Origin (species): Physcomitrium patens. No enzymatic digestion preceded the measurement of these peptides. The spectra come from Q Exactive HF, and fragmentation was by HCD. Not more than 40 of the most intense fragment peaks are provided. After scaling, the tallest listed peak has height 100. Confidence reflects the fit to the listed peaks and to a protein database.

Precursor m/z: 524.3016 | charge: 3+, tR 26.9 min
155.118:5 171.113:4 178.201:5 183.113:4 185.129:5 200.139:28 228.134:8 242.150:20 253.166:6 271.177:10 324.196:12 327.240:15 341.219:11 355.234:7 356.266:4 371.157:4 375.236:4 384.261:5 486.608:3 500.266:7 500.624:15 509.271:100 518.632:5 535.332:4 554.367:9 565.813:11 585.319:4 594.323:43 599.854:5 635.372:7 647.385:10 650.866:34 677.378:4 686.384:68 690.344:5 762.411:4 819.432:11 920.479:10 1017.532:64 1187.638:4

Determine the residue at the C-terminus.
Leucine or isoleucine, L/I.

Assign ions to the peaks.
171.113 -> int. LG | 183.113 -> b2-NH3 | 185.129 -> int. AL | 200.139 -> b2 | 242.150 -> int. ALG | 253.166 -> b3-H2O | 271.177 -> b3 | 324.196 -> y6 2+ | 355.234 -> int. ALGL | 356.266 -> a4 | 371.157 -> int. PTGD | 375.236 -> y3 | 384.261 -> b4 | 500.266 -> y10-H2O 2+ | 500.624 -> y15 3+ | 509.271 -> y10 2+ | 518.632 -> precursor-NH3 3+ | 554.367 -> b6 | 565.813 -> y11 2+ | 585.319 -> y12-H2O 2+ | 594.323 -> y12 2+ | 647.385 -> y6 | 650.866 -> y13 2+ | 677.378 -> y14-H2O 2+ | 686.384 -> y14 2+ | 762.411 -> y7 | 819.432 -> y8 | 920.479 -> y9 | 1017.532 -> y10 | 1187.638 -> y12

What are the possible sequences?
AKALGLPTGDGSKSRL
Confidence: 99%